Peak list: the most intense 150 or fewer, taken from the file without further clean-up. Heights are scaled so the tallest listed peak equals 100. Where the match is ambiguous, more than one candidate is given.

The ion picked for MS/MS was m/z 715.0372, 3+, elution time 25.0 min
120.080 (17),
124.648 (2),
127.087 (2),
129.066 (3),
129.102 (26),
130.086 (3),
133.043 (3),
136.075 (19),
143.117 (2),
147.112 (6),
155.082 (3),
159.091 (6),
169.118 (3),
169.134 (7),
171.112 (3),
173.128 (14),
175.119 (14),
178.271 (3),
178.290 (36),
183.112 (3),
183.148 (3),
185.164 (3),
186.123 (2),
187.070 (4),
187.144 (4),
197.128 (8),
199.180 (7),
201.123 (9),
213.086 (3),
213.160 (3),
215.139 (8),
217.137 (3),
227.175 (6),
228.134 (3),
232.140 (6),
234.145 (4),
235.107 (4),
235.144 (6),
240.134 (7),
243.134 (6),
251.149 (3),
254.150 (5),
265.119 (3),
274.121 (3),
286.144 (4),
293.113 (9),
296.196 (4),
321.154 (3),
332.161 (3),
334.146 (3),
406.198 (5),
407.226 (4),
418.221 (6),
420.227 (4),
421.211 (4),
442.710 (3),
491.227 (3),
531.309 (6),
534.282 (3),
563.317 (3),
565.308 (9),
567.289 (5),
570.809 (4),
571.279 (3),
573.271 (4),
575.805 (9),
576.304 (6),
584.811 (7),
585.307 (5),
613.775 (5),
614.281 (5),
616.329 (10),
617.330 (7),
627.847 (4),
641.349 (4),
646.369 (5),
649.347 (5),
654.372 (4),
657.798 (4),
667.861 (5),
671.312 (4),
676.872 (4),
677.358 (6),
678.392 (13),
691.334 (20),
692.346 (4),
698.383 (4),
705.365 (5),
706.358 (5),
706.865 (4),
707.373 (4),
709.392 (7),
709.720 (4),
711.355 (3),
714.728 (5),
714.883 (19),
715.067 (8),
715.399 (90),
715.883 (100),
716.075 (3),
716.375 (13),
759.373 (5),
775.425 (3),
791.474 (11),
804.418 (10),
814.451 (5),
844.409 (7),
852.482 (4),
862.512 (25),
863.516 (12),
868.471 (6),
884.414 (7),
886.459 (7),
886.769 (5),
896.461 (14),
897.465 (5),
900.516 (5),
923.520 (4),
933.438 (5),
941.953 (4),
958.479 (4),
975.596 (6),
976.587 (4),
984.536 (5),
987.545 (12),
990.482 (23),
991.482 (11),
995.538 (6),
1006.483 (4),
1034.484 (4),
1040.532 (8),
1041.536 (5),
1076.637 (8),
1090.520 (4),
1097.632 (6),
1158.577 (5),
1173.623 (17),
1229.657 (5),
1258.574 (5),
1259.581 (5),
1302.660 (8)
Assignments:
| m/z | ion |
|---|---|
| 175.119 | y1 +R |
| 232.140 | y2 +G |
| 418.221 | y3 +W |
| 531.309 | y4 +L |
| 691.334 | y5 +C[+57.0215] |
| 804.418 | y6 +I |
| 990.482 | y8 +GE |
| 958.479 | y17^2 |
| 1040.532 | b10 |
| 1258.574 | y11-17 |
| 133.043 | C(cam) immonium |
| 159.091 | W immonium |
| 991.482 | y8 isotope |
| 1041.536 | b10 isotope |
| 1259.581 | y11-17 isotope |
Ranked matches:
1. VKLVNQDADGIGEIC[+57.0215]LWGR 99%
Modified residues: carbamidomethylation on C15
Formula: C93H151N27O29S
Calculated mass: 2142.0892 Da
Error: +0.3 ppm
Share of listed intensity explained: 12%
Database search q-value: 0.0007
Order not shown by the fragments: V1-K2, L3-G10, G12-E13

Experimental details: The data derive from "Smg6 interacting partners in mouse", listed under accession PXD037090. The analysed material came from Mus musculus. The peptides come from proteins digested with trypsin. Fragmentation was carried out by HCD, with LTQ Orbitrap Elite as the instrument.